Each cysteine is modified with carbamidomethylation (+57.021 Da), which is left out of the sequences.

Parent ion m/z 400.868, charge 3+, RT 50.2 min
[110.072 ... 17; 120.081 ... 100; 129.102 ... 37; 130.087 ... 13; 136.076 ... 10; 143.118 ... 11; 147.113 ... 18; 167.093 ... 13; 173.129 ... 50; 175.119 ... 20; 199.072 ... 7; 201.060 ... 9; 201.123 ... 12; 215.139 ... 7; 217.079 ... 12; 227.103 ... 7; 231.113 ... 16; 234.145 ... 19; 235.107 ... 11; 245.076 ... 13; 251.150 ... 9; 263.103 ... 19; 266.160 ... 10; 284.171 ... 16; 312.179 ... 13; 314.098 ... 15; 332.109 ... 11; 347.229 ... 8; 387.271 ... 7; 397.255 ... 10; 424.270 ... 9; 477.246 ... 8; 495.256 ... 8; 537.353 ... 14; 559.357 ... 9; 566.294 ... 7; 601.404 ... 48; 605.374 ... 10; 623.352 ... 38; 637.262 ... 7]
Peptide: FDESVPELHK (high, 99%)
Cleavages seen: 5 of 9; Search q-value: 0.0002; Precursor neutral mass: 1199.582 Da; Residues the ladder does not order: F1-D2, E3-V5, P6-E7
Matched peaks:
m/z 110.07: imm H
m/z 120.08: imm F
m/z 129.10: y1-H2O+
m/z 130.09: y1-NH3+
m/z 147.11: y1+
m/z 235.11: a2+
m/z 263.10: b2+
m/z 266.16: y2-H2O+
m/z 284.17: y2+
m/z 312.18: y5++
m/z 314.10: internal DES-H2O
m/z 332.11: internal DES
m/z 397.26: y3+
m/z 477.25: internal PELH
m/z 623.35: y5+

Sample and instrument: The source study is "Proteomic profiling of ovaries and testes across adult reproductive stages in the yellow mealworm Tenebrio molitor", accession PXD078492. Organism(s): Tenebrio molitor. Experimental condition: material: ovary; time: 1 days post-eclosion. Proteins were proteolysed with trypsin. Data were collected with HCD fragmentation on Q Exactive HF.